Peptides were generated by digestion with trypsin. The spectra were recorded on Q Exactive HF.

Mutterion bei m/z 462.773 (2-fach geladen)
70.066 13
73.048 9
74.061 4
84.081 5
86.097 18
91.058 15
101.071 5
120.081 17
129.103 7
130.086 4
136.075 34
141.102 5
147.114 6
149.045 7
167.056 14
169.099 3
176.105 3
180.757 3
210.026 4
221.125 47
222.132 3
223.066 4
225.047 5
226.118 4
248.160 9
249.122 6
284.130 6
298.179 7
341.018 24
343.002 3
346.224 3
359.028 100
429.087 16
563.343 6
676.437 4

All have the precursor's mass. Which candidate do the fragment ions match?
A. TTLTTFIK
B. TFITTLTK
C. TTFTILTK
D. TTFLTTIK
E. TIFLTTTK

B - TFITTLTK.

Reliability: very high
Marked peaks:
- y1, 147.114
- y2, 248.160
- y5, 563.343
- y6, 676.437
- b2, 249.122
- y1-H2O, 129.103
- y1-NH3, 130.086
- a1, 74.061
- a2, 221.125
- imm. K-NH3, 84.081
- imm. L/I, 86.097
- imm. F, 120.081